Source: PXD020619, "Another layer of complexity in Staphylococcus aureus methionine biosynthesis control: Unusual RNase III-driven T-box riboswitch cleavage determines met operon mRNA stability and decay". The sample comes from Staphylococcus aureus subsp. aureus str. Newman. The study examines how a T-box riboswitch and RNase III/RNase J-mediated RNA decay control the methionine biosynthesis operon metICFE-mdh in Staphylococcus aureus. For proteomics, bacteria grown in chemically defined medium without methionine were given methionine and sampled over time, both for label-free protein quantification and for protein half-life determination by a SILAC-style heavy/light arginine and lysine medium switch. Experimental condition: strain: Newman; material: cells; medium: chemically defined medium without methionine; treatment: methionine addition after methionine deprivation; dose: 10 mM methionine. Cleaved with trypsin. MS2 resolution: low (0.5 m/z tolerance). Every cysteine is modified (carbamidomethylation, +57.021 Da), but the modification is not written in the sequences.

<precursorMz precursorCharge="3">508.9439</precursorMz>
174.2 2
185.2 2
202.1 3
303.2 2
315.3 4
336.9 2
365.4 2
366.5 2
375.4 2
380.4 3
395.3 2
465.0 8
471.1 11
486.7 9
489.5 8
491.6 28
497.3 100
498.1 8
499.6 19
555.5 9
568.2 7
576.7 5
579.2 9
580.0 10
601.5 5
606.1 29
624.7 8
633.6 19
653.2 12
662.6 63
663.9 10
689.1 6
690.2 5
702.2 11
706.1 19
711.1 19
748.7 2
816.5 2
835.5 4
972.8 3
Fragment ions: 202.1 is b2; 315.3 is b3; 380.4 is b7-H2O^2; 471.1 is y12^3; 486.7 is y8^2; 555.5 is y9^2; 576.7 is b10^2; 601.5 is y5; 606.1 is y10^2; 633.6 is b11^2; 662.6 is y11^2; 706.1 is y12^2; 748.7 is y6; 835.5 is y7; 972.8 is y8
Matches: {"NSLTHHSFVEIIK": 0.99}
Modified residues: none; Formula: C69H109N19O20; Explained intensity: 40%; Backbone bonds with an ion: 10 of 12; From protein: DUF4393 domain-containing protein (NWMN_0274, A0A0H3KFS4); Taxon: Staphylococcus aureus